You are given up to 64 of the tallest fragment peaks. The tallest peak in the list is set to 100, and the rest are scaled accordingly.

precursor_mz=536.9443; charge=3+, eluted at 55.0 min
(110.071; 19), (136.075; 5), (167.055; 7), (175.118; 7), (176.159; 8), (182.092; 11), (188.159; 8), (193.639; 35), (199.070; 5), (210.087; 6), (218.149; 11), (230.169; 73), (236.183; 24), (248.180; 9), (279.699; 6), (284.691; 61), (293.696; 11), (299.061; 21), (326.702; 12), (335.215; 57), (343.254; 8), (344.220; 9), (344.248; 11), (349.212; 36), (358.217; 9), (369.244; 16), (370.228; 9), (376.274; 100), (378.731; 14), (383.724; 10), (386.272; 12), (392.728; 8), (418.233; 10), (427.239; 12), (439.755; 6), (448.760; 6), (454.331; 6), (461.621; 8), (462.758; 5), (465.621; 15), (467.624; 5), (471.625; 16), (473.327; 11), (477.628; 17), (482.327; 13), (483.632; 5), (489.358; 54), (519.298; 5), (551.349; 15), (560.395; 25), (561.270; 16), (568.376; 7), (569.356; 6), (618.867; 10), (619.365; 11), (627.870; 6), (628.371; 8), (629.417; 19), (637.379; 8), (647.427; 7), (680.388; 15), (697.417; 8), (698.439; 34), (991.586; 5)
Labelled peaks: 193.639 b1(2+); 230.169 tag ion; 284.691 b3-H3PO4(2+); 349.212 b4-H3PO4(2+); 376.274 y1; 386.272 b1; 392.728 b5-H3PO4(2+); 482.327 b2-NH3; 489.358 y2; 560.395 y3; 568.376 b3-H3PO4; 629.417 y4-H3PO4; 697.417 b4-H3PO4
Possible identities:
  [TMT6plex]-RLS[Phospho]ESS[Phospho]ALK[TMT6plex] - 0.60
  [TMT6plex]-RLS[Phospho]ES[Phospho]SALK[TMT6plex] - 0.30
  [TMT6plex]-RLSES[Phospho]S[Phospho]ALK[TMT6plex] - 0.10
Observed mass: 1607.811 Da

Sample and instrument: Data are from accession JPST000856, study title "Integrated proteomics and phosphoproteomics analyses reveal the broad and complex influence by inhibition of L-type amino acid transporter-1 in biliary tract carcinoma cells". Taxon: Homo sapiens. Recorded for this sample: strain: KKU-100; material: biliary tract cancer cells; extract: IMAC phosphopeptide enrichment. Proteins were cut into peptides with trypsin. What were the spectra measured on? Q Exactive.